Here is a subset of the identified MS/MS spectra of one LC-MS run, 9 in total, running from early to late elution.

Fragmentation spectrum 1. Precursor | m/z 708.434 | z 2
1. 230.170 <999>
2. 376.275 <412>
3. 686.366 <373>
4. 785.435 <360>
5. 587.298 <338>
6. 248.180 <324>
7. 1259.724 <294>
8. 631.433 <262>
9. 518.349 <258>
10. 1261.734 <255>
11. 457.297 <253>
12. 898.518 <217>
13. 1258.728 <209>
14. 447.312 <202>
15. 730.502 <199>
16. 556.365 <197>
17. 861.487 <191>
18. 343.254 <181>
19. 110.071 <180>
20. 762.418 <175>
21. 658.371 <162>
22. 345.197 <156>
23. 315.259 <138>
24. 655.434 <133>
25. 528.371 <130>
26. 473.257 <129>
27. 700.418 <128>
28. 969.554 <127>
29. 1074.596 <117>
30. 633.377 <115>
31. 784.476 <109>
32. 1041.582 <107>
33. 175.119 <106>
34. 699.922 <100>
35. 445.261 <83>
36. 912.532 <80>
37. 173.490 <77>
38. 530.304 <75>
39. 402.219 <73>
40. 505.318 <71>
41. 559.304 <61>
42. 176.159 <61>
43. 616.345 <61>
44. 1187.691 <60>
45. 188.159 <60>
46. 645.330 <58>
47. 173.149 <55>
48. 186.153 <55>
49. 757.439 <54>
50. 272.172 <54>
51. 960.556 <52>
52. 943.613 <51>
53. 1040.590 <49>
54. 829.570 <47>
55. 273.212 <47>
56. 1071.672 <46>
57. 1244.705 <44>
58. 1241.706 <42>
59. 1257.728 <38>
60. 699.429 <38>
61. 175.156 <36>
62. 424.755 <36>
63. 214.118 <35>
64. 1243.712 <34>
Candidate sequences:
  (tmt)-DGANVVIAAK(tmt): 0.99
Modifications: a TMT 6/10/11-plex tag on the N-terminus and a TMT 6/10/11-plex tag on K10; Chemical formula: C57[13C]8H112N14[15N]2O18; Calculated monoisotopic mass: 1414.8550 Da; Backbone bonds with an ion: 9 of 9; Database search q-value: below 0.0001; Observed mass: 1414.853 Da
Ions assigned: 230.170 (intact tag) | 376.275 (y_1+) | 686.366 (b_5+) | 785.435 (b_6+) | 587.298 (b_4+) | 631.433 (y_4+) | 518.349 (y_3+) | 898.518 (b_7+) | 447.312 (y_2+) | 730.502 (y_5+) | 658.371 (a_5+) | 345.197 (b_1+) | 473.257 (b_3+) | 700.418 (parent-NH3++ isotope) | 969.554 (b_8+) | 699.922 (parent-NH3++) | 445.261 (a_3+) | 402.219 (b_2+) | 559.304 (a_4+) | 757.439 (a_6+) | 943.613 (y_7+) | 1040.590 (b_9+) | 829.570 (y_6+) | 1071.672 (y_9+) | 699.429 (parent-H2O++)
Probably co-isolated: (tmt)-LNVVEQEK(tmt)/2 at m/z 708.93, with 457.297 (b_2+) | 505.318 (y_2+) | 556.365 (b_3+) | 633.377 (y_3+) | 655.434 (b_4+) | 762.418 (y_4+) | 784.476 (b_5+) | 861.487 (y_5+) | 912.532 (b_6+) | 960.556 (y_6+) | 1041.582 (b_7+) | 1074.596 (y_7+)

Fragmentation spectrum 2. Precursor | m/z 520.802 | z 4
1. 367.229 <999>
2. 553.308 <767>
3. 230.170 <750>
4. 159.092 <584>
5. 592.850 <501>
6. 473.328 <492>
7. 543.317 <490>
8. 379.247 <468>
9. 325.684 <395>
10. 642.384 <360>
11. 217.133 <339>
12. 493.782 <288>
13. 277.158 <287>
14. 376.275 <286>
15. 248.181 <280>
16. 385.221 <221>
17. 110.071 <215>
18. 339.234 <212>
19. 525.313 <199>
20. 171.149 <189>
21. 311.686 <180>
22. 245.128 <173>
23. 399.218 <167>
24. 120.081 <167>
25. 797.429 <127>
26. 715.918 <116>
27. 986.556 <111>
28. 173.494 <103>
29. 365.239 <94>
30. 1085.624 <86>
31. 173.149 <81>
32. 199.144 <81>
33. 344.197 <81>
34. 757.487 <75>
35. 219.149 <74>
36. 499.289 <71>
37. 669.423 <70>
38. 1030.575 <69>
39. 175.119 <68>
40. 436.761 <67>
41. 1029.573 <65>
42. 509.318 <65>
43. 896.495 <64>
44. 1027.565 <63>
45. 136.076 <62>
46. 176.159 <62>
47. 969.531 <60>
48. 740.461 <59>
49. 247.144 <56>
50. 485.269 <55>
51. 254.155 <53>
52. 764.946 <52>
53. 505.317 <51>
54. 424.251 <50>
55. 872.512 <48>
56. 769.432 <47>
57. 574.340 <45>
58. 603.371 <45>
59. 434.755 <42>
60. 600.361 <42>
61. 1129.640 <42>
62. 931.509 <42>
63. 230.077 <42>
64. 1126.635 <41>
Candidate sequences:
  (tmt)-HWPFVVVNDAGRPK(tmt): 0.99
Modifications: a TMT 6/10/11-plex tag on the N-terminus and a TMT 6/10/11-plex tag on K14; Chemical formula: C92[13C]8H152N24[15N]2O22; Calculated monoisotopic mass: 2079.1784 Da; Backbone bonds with an ion: 11 of 13; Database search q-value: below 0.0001; Observed mass: 2079.179 Da
Ions assigned: 367.229 (b_1+) | 553.308 (b_2+) | 230.170 (intact tag) | 159.092 (Imm-W) | 592.850 (y_9++) | 473.328 (y_2+) | 543.317 (y_8++) | 379.247 (y_5++) | 325.684 (b_3++) | 642.384 (y_10++) | 217.133 (int PF-CO) | 493.782 (y_7++) | 277.158 (b_2++) | 376.275 (y_1+) | 110.071 (Imm-H) | 339.234 (a_1+) | 525.313 (a_2+) | 171.149 (int VV-CO) | 245.128 (int PF) | 399.218 (b_4++) | 120.081 (Imm-F) | 797.429 (b_4+) | 715.918 (y_11++) | 986.556 (y_7+) | 1085.624 (y_8+) | 199.144 (int VV) | 344.197 (int PFV) | 757.487 (y_5+) | 219.149 (int FV-CO) | 669.423 (y_4-NH3+) | 436.761 (y_6++) | 896.495 (b_5+) | 969.531 (y_7-NH3+) | 740.461 (y_5-NH3+) | 247.144 (int FV) | 485.269 (y_7-NH3++) | 872.512 (y_6+) | 769.432 (a_4+) | 230.077 (int ND)

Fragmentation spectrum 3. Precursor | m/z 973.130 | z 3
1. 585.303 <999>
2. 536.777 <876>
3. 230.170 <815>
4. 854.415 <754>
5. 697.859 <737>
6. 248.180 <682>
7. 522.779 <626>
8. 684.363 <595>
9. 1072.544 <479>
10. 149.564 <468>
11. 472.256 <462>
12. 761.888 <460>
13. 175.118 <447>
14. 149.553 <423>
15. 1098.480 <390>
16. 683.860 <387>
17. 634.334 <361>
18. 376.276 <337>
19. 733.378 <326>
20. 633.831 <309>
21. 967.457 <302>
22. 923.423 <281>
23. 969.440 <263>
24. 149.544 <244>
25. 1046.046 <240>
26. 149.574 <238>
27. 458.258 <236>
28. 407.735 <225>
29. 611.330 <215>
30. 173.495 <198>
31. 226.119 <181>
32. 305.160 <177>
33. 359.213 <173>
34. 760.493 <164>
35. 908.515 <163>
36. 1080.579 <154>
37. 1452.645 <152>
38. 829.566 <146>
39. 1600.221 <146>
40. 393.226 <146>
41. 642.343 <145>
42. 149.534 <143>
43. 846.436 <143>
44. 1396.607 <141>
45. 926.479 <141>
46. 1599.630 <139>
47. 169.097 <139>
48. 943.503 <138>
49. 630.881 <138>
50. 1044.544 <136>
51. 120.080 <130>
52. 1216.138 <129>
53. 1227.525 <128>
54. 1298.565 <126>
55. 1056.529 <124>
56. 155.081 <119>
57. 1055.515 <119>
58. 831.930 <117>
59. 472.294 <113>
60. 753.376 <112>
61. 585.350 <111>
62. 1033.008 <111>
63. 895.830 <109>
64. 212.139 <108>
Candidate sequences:
  (tmt)-ELRGEEEPPQAGPAEEDGGEAFAFR: 0.99
Modifications: a TMT 6/10/11-plex tag on the N-terminus; Chemical formula: C123[13C]4H190N33[15N]O45; Calculated monoisotopic mass: 2916.3729 Da; Backbone bonds with an ion: 18 of 24; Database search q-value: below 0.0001; Observed mass: 2916.368 Da
Ions assigned: 585.303 (b_8++) | 536.777 (b_7++) | 230.170 (intact tag) | 854.415 (y_8+) | 697.859 (b_10++) | 1072.544 (b_7+) | 472.256 (b_6++) | 761.888 (b_12++) | 175.118 (y_1+) | 1098.480 (y_10+) | 634.334 (b_9++ isotope) | 733.378 (b_11++) | 633.831 (b_9++) | 967.457 (parent-NH3+++) | 923.423 (y_18++) | 969.440 (y_9+) | 407.735 (b_5++) | 611.330 (y_5+) | 226.119 (int PQ) | 305.160 (y_2-NH3+) | 359.213 (b_1+) | 1452.645 (y_14+) | 393.226 (y_3+) | 926.479 (b_6-NH3+) | 169.097 (int PA) | 943.503 (b_6+) | 1044.544 (a_7+) | 120.080 (Imm-F) | 1227.525 (y_11+) | 1298.565 (y_12+) | 155.081 (int GP) | 1055.515 (b_7-NH3+) | 472.294 (b_2+) | 753.376 (b_12-NH3++)

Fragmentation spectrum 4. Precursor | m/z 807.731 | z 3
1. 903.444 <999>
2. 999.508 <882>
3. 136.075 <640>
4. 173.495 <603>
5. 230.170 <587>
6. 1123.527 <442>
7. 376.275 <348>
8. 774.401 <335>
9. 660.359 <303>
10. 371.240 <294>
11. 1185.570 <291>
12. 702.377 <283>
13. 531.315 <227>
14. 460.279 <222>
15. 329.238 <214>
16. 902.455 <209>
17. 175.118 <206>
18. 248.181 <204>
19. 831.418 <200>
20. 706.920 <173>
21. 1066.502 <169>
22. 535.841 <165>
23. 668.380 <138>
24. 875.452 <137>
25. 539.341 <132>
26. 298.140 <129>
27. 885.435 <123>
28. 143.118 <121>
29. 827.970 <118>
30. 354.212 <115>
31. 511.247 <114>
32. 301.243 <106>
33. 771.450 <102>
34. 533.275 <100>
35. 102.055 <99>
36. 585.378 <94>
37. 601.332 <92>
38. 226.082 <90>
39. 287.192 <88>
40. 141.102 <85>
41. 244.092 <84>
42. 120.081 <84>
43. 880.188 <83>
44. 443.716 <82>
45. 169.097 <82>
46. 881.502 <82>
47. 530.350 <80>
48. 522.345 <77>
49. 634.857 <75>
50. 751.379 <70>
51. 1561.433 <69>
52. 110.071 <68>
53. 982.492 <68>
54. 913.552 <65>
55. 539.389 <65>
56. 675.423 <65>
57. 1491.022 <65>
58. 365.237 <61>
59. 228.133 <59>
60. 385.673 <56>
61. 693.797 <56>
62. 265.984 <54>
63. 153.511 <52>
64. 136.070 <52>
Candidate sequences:
  (tmt)-VMAENEYGIGEPAETTEPVR: 0.99
Modifications: a TMT 6/10/11-plex tag on the N-terminus; Chemical formula: C101[13C]4H166N25[15N]O37S; Calculated monoisotopic mass: 2420.1732 Da; Backbone bonds with an ion: 16 of 19; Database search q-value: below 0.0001; Observed mass: 2420.171 Da
Ions assigned: 903.444 (b_6+) | 999.508 (y_9+) | 136.075 (Imm-Y) | 230.170 (intact tag) | 1123.527 (b_8+) | 774.401 (b_5+) | 660.359 (b_4+) | 371.240 (y_3+) | 1185.570 (y_11+) | 702.377 (y_6+) | 531.315 (b_3+) | 460.279 (b_2+) | 329.238 (b_1+) | 902.455 (y_8+) | 175.118 (y_1+) | 831.418 (y_7+) | 1066.502 (b_7+) | 875.452 (a_6+) | 298.140 (int EPA) | 885.435 (b_6-H2O+) | 354.212 (y_3-NH3+) | 301.243 (a_1+) | 102.055 (Imm-E) | 601.332 (y_5+) | 226.082 (int EN-H2O) | 141.102 (int PA-CO) | 244.092 (int EN) | 169.097 (int PA) | 228.133 (int GIG)

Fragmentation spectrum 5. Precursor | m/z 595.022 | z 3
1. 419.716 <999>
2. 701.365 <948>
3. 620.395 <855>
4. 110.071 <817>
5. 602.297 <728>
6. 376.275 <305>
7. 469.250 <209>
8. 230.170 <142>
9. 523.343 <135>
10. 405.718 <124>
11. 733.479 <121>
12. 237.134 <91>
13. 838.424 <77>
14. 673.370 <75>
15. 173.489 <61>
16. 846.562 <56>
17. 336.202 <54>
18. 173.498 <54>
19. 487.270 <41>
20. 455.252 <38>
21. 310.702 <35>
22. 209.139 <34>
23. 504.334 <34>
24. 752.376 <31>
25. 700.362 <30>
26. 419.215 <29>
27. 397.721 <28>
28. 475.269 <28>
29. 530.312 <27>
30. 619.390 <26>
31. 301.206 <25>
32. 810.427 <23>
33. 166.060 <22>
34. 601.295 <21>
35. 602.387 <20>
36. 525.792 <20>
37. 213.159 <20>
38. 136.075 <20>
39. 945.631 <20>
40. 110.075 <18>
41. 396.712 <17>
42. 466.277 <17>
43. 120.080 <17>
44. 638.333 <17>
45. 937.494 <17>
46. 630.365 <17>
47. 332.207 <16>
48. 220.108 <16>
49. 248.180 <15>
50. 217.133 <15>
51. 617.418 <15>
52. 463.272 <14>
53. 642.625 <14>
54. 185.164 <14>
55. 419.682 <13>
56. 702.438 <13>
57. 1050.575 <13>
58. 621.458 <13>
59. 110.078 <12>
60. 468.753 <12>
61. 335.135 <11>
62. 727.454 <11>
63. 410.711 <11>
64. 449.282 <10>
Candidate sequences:
  (tmt)-AGEDVHVLIPFK(tmt): 0.99
Modifications: a TMT 6/10/11-plex tag on the N-terminus and a TMT 6/10/11-plex tag on K12; Chemical formula: C78[13C]8H137N17[15N]2O21; Calculated monoisotopic mass: 1782.0446 Da; Backbone bonds with an ion: 10 of 11; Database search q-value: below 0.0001; Observed mass: 1782.044 Da
Ions assigned: 419.716 (b_6++) | 701.365 (b_5+) | 620.395 (y_3+) | 110.071 (Imm-H) | 602.297 (b_4+) | 376.275 (y_1+) | 469.250 (b_7++) | 230.170 (intact tag) | 523.343 (y_2+) | 733.479 (y_4+) | 237.134 (int VH) | 838.424 (b_6+) | 673.370 (a_5+) | 846.562 (y_5+) | 336.202 (int VHV) | 487.270 (b_3+) | 310.702 (y_3++) | 209.139 (int VH-CO) | 301.206 (b_1+) | 810.427 (a_6+) | 602.387 (y_3-H2O+) | 525.792 (b_8++) | 213.159 (int VL) | 945.631 (y_6+) | 120.080 (Imm-F) | 937.494 (b_7+) | 185.164 (int VL-CO) | 1050.575 (b_8+) | 410.711 (b_6-H2O++)

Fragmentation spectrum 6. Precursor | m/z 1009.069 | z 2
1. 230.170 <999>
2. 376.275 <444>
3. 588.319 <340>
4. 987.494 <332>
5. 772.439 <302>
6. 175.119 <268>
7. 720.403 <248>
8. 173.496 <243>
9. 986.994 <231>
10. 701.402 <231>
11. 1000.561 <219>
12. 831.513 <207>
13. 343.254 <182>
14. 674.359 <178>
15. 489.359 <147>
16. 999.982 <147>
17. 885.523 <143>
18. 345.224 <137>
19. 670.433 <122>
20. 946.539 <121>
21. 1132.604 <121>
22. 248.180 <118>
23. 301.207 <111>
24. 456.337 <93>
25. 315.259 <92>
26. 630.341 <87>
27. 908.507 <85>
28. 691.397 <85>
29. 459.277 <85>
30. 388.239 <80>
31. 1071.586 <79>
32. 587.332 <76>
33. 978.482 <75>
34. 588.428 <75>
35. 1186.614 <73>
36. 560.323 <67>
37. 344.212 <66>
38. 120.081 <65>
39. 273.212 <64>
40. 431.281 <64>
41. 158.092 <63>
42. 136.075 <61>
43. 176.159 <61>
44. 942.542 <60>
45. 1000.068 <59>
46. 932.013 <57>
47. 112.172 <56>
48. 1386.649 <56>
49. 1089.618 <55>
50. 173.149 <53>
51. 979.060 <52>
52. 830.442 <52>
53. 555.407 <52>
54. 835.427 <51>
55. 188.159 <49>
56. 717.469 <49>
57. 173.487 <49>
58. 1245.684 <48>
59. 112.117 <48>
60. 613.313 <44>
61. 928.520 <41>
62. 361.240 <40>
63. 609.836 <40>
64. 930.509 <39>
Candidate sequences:
  (tmt)-ILVDEERLEWEK(tmt): 0.90
Modifications: a TMT 6/10/11-plex tag on the N-terminus and a TMT 6/10/11-plex tag on K12; Chemical formula: C86[13C]8H151N19[15N]2O27; Calculated monoisotopic mass: 2016.1297 Da; Backbone bonds with an ion: 8 of 11; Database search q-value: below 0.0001; Observed mass: 2016.123 Da
Ions assigned: 230.170 (intact tag) | 376.275 (y_1+) | 1000.561 (parent-NH3++) | 343.254 (b_1+) | 674.359 (y_8++) | 670.433 (b_4+) | 456.337 (b_2+) | 315.259 (a_1+) | 691.397 (y_3+) | 1000.068 (parent-H2O++) | 1089.618 (y_6+) | 555.407 (b_3+) | 928.520 (b_6+) | 609.836 (y_7++)
Probably co-isolated: (tmt)-ASAELALGENNEVLK(tmt)/2 at m/z 1008.57, with 388.239 (b_2+) | 459.277 (b_3+) | 489.359 (y_2+) | 588.319 (b_4+) | 588.428 (y_3+) | 701.402 (b_5+) | 717.469 (y_4+) | 772.439 (b_6+) | 831.513 (y_5+) | 885.523 (b_7+) | 942.542 (b_8+) | 1071.586 (b_9+)

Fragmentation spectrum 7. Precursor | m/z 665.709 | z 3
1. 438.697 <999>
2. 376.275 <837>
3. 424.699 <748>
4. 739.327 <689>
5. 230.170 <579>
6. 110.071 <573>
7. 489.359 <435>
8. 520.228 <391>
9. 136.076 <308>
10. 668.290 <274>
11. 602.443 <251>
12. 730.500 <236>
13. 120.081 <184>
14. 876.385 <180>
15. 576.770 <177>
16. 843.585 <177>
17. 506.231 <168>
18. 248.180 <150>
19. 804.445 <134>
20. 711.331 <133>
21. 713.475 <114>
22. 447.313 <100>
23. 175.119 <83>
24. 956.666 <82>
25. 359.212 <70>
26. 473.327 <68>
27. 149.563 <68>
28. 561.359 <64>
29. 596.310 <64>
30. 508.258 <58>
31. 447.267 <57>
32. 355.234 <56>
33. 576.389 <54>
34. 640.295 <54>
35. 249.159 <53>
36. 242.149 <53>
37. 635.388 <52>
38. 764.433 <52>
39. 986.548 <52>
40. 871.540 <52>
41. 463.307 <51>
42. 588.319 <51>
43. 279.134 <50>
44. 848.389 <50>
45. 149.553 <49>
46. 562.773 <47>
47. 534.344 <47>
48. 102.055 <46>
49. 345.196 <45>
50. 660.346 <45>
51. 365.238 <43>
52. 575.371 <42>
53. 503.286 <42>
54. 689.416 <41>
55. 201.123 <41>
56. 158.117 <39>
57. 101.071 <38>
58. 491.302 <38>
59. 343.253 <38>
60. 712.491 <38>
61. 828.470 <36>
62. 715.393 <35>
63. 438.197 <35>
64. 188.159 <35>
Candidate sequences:
  (tmt)-DYC(cam)AHYLIQLLK(tmt): 0.99
Modifications: a TMT 6/10/11-plex tag on the N-terminus, carbamidomethylation on C3 and a TMT 6/10/11-plex tag on K12; Chemical formula: C87[13C]8H149N19[15N]2O23S; Calculated monoisotopic mass: 1994.1065 Da; Backbone bonds with an ion: 11 of 11; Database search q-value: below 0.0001; Species: Sus scrofa; Observed mass: 1994.105 Da
Ions assigned: 438.697 (b_5++) | 376.275 (y_1+) | 739.327 (b_4+) | 230.170 (intact tag) | 110.071 (Imm-H) | 489.359 (y_2+) | 520.228 (b_6++) | 136.076 (Imm-Y) | 668.290 (b_3+) | 602.443 (y_3+) | 730.500 (y_4+) | 876.385 (b_5+) | 576.770 (b_7++) | 843.585 (y_5+) | 711.331 (a_4+) | 713.475 (y_4-NH3+) | 956.666 (y_6+) | 508.258 (b_2+) | 355.234 (int LIQ) | 640.295 (a_3+) | 242.149 (int IQ) | 848.389 (a_5+) | 345.196 (b_1+) | 101.071 (Imm-Q) | 712.491 (y_4-H2O+)

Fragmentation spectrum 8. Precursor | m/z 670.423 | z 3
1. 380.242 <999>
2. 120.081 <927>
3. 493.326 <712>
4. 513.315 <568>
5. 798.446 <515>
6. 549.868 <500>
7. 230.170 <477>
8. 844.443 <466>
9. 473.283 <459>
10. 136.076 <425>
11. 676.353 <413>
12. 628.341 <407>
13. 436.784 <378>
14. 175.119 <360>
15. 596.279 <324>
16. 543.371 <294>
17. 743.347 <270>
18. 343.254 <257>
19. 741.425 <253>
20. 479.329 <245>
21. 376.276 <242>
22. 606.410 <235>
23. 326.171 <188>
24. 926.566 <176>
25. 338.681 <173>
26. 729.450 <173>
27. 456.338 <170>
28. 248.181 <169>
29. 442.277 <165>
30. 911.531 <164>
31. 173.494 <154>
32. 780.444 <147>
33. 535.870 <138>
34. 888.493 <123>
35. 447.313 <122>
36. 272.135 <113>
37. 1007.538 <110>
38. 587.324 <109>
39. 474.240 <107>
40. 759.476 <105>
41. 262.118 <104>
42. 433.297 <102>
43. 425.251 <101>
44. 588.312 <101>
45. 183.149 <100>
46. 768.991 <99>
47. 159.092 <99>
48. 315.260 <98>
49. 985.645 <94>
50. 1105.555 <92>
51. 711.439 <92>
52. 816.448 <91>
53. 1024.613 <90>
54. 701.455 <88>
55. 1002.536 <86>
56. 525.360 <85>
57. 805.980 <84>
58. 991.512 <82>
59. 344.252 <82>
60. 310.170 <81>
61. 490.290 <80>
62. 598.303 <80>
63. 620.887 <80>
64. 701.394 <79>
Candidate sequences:
  (tmt)-GK(tmt)DILILPLDLANR: 0.99
Modifications: a TMT 6/10/11-plex tag on the N-terminus and a TMT 6/10/11-plex tag on K2; Chemical formula: C86[13C]8H163N21[15N]2O24; Calculated monoisotopic mass: 2008.2450 Da; Backbone bonds with an ion: 9 of 13; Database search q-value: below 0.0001; Species: Sus scrofa; Observed mass: 2008.247 Da
Ions assigned: 380.242 (b_3++) | 493.326 (b_5++) | 798.446 (y_7+) | 549.868 (b_6++) | 230.170 (intact tag) | 473.283 (y_4+) | 436.784 (b_4++) | 175.119 (y_1+) | 606.410 (b_7++) | 326.171 (int PLD) | 911.531 (y_8+) | 780.444 (y_7-H2O+) | 272.135 (y_2-NH3+) | 759.476 (b_3+) | 588.312 (y_5+) | 768.991 (b_10++) | 985.645 (b_5+) | 1024.613 (y_9+) | 701.394 (y_6+)

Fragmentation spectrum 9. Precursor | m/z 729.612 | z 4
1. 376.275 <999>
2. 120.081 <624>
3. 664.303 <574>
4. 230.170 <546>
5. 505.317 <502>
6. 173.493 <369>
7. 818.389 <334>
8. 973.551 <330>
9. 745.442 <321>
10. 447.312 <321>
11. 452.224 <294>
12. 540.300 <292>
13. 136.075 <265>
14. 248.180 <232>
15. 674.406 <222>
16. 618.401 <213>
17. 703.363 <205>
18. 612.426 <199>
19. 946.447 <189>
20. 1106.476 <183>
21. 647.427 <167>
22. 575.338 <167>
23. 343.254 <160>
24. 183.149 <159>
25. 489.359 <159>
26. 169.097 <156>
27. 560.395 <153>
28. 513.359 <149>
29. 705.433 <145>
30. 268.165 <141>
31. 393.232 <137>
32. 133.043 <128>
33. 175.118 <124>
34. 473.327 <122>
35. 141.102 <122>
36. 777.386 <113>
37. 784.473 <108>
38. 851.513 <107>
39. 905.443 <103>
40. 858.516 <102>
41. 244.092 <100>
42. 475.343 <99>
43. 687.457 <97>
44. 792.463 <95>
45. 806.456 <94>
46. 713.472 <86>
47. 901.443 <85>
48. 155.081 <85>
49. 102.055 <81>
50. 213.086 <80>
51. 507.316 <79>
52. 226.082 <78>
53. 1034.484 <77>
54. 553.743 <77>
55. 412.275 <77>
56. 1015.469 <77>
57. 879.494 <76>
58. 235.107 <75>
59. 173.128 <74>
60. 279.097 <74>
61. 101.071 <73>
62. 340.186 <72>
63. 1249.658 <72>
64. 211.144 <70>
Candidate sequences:
  (tmt)-YFYDQC(cam)PAVAGLGPIEQLPDYNR: 0.99
Modifications: a TMT 6/10/11-plex tag on the N-terminus and carbamidomethylation on C6; Chemical formula: C130[13C]4H196N31[15N]O39S; Calculated monoisotopic mass: 2914.4163 Da; Backbone bonds with an ion: 12 of 22; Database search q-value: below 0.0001; Species: Sus scrofa; Observed mass: 2914.419 Da
Ions assigned: 120.081 (Imm-F) | 664.303 (y_5+) | 230.170 (intact tag) | 818.389 (b_4+) | 452.224 (y_3+) | 540.300 (b_2+) | 136.075 (Imm-Y) | 703.363 (b_3+) | 946.447 (b_5+) | 1106.476 (b_6+) | 268.165 (int PAV) | 393.232 (b_1+) | 133.043 (Imm-C(cam)) | 175.118 (y_1+) | 777.386 (y_6+) | 905.443 (y_7+) | 102.055 (Imm-E) | 1034.484 (y_8+) | 101.071 (Imm-Q) | 340.186 (int PIE)

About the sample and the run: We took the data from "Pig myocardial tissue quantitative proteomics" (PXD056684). The analysed material came from Sus scrofa domesticus. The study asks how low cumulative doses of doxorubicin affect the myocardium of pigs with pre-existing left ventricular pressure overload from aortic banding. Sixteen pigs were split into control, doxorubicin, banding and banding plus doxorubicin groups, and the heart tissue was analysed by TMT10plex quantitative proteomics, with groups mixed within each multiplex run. The sample: strain: Large White; material: myocardial tissue. The enzyme used for digestion was trypsin. Acquisition: HCD on Orbitrap Fusion.